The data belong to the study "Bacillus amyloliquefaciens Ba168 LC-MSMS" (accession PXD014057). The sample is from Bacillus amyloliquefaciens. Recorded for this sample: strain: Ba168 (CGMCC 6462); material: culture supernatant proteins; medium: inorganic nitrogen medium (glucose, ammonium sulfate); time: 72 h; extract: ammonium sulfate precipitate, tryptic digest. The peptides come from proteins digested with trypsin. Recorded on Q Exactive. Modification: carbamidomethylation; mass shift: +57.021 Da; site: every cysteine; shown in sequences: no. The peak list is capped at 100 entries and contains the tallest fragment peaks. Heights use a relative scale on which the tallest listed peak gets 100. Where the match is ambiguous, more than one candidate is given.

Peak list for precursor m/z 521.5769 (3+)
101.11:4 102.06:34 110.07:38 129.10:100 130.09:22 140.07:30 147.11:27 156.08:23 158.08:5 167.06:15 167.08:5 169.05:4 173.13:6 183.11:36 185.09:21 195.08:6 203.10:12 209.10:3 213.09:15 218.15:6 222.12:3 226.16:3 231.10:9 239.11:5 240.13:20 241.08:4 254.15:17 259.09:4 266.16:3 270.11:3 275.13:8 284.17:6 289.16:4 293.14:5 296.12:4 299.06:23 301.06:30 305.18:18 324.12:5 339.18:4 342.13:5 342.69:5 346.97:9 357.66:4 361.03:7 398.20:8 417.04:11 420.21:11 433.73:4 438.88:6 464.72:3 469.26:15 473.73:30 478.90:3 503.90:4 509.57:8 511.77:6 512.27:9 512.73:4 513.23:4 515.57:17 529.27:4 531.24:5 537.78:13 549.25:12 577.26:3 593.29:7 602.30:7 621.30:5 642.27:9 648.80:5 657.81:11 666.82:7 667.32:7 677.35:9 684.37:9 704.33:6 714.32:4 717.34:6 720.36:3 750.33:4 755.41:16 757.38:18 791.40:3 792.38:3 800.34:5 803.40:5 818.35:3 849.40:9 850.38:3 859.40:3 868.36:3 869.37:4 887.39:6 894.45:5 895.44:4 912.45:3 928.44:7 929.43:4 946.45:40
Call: ETEEKPGDKEDGTK
Certainty: confident
Monoisotopic mass: 1561.7108 Da | Precursor mass error: -1.2 ppm | Matched intensity: 48% | Cleavages seen: 12 of 13 | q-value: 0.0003 | From protein: M23 family metallopeptidase (PV946_06385, A0AAP3YD57) | Protein positions: 260-273 | Measured neutral mass: 1561.709 Da | Order taken from the database: G12-T13
Ion assignments: immonium K at 101.11, a1 at 102.06, y1-H2O at 129.10, y1-NH3 at 130.09, y1 at 147.11, a2 at 203.10, b2-H2O at 213.09, b2 at 231.10, int(PGD) at 270.11, y5 2+ at 275.13, y3 at 305.18, y6 2+ at 339.18, b3-H2O at 342.13, b6 2+ at 357.66, int(KPGD) at 398.20, y4 at 420.21, y9-H2O 2+ at 464.72, y9 2+ at 473.73, parent-H2O 3+ at 515.57, y10-NH3 2+ at 529.27, y5-H2O at 531.24, y10 2+ at 537.78, y5 at 549.25, y11-H2O 2+ at 593.29, y11 2+ at 602.30, int(PGDKED) at 642.27, y12-H2O 2+ at 657.81, y12 2+ at 666.82, y12 2+ 13C at 667.32, y6 at 677.35, b6 at 714.32, y13 2+ at 717.34, y7 at 792.38, y8 at 849.40, b8-H2O at 868.36, y9-H2O at 928.44, y9-NH3 at 929.43, y9 at 946.45